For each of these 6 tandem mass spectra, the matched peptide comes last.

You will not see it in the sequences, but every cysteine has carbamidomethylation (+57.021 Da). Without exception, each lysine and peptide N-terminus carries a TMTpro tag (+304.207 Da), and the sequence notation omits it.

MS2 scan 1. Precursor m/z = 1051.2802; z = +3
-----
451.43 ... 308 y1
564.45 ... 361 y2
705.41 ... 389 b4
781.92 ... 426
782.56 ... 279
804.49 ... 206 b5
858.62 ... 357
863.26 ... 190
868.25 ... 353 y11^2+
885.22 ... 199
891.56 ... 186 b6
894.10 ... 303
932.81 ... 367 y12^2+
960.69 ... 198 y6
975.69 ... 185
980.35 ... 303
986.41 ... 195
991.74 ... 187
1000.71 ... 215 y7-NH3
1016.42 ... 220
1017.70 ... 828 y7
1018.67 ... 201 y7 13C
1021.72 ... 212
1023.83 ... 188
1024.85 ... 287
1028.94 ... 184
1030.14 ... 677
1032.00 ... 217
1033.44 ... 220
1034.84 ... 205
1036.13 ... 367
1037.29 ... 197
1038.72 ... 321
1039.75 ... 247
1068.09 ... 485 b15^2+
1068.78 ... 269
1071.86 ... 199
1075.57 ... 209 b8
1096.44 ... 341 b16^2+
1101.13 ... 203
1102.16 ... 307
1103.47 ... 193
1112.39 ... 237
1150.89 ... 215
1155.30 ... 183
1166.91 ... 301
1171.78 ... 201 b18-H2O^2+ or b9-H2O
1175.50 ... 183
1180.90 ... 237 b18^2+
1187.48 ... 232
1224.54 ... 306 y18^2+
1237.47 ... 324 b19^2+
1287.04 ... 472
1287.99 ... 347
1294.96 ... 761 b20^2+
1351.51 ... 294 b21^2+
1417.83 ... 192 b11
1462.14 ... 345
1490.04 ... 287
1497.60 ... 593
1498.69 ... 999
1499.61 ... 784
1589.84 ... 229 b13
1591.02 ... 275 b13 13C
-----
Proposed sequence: GEVDVSLANVEGDLKGPALDIK
Est. probability: 99%

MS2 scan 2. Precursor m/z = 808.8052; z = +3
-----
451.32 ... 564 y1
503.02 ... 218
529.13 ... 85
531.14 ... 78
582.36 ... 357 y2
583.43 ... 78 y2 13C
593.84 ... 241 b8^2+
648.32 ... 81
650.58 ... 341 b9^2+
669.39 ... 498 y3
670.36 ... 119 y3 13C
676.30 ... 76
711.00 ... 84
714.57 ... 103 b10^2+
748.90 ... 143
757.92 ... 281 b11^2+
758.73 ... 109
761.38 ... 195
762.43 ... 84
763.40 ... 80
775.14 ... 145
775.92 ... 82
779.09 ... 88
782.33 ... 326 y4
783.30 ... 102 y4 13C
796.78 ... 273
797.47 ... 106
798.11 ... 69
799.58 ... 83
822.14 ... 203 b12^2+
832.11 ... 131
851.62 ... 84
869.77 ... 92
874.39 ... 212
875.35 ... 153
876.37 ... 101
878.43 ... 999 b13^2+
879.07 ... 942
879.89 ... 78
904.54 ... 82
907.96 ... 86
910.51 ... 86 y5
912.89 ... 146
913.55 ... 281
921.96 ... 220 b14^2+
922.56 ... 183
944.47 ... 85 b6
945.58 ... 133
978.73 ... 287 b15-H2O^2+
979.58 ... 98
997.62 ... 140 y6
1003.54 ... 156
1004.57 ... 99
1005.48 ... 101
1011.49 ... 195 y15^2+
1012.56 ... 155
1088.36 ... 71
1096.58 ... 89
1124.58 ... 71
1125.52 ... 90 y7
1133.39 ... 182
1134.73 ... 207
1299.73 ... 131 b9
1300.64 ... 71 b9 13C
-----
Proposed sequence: VLQGLEIELQSQLSMK
Est. probability: 99%

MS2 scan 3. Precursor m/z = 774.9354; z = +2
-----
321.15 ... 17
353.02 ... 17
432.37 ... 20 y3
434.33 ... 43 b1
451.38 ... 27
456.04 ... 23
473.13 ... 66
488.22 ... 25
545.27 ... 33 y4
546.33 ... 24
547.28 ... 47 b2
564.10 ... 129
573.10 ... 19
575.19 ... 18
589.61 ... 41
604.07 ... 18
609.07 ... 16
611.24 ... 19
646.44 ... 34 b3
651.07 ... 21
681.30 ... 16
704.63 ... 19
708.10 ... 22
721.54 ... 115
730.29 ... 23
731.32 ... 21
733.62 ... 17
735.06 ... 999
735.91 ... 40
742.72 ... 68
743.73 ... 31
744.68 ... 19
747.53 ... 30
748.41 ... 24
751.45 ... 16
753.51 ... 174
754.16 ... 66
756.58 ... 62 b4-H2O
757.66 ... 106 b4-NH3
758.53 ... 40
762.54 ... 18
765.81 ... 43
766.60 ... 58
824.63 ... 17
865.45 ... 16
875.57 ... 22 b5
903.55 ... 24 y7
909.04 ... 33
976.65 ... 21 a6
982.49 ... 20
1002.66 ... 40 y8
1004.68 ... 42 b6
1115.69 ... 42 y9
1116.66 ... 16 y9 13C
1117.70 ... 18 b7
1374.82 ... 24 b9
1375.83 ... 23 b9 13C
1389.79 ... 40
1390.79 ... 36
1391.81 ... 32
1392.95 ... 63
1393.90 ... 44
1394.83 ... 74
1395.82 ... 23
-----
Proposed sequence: ELVQTEIQER
Est. probability: 99%

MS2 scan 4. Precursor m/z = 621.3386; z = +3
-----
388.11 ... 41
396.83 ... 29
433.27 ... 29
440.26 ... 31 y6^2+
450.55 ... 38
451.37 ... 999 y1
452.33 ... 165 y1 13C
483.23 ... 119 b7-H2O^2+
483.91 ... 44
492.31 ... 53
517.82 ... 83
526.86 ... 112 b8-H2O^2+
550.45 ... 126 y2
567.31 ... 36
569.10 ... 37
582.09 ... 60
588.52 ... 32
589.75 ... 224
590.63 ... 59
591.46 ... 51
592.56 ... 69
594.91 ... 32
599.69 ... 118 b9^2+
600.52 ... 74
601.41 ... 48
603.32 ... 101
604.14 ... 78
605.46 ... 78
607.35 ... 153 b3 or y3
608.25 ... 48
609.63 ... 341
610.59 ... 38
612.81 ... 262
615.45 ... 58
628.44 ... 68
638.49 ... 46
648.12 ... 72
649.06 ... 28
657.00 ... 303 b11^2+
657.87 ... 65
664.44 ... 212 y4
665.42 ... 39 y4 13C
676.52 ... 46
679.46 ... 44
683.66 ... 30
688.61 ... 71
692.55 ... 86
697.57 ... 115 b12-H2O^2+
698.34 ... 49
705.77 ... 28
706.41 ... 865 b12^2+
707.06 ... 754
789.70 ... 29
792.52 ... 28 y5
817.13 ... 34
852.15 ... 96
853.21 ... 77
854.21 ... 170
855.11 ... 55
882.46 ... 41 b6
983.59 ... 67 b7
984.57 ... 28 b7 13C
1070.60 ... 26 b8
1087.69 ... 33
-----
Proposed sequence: QSSSSTTSQGGVK
Est. probability: 99%

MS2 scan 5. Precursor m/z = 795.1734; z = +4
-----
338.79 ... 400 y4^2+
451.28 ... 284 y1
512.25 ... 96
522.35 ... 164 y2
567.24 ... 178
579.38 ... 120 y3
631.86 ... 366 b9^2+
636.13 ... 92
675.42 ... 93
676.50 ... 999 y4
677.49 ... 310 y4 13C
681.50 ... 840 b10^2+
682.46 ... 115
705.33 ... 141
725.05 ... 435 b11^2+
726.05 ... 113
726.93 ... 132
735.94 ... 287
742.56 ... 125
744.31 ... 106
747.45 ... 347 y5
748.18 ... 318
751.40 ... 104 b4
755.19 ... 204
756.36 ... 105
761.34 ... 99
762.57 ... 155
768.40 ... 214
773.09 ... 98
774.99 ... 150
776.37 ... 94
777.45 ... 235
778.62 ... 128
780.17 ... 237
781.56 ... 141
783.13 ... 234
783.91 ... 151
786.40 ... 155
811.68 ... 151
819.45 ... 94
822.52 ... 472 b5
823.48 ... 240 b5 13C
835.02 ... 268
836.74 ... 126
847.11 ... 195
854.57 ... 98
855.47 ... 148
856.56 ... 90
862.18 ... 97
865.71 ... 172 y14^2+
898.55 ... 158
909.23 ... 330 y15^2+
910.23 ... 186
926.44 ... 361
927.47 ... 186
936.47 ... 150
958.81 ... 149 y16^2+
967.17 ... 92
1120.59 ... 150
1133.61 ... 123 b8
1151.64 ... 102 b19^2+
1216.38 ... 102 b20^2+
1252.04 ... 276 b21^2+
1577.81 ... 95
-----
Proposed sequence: TDVMAPDVEVSQPSVEVDVEAPGAK
Est. probability: 90%

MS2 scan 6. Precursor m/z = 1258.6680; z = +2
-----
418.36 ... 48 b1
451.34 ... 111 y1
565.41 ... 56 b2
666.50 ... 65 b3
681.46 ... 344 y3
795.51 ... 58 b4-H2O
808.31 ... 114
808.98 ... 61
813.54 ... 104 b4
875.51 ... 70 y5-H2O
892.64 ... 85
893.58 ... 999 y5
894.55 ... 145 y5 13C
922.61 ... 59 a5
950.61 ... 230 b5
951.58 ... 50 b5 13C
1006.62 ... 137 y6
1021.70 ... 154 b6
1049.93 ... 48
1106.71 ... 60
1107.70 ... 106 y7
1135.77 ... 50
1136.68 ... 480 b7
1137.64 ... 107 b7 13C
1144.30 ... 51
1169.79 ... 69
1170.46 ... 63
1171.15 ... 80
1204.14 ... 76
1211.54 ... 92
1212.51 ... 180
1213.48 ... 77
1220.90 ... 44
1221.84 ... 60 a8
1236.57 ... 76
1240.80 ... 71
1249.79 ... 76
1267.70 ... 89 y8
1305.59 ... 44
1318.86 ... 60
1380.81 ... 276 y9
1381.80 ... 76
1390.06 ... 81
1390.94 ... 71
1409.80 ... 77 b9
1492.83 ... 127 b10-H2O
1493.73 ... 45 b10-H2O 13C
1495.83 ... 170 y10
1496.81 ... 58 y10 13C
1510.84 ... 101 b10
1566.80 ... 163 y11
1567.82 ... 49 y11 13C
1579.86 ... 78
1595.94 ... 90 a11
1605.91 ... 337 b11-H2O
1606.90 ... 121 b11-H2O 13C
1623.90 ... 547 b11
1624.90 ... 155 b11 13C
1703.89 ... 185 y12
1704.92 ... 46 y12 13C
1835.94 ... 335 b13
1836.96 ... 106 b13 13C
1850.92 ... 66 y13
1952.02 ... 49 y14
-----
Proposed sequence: LFTFHADICTLPDTEK
Est. probability: 99%

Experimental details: Source species: Homo sapiens. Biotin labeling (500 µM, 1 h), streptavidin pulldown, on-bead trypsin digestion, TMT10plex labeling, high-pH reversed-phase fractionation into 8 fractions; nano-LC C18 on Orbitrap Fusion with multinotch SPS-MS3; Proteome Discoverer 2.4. Experimental condition: strain: HEK293A; material: cells; extract: streptavidin pulldown of biotinylated proteins; multiplexed conditions: Galphaq(Q209L)-TurboID, Galphaq(wild type)-TurboID, TurboID-CaaX control. Protease: trypsin. Which instrument and fragmentation? Orbitrap Fusion and CID. Fragments were measured at unit resolution, so match them within 0.5 m/z.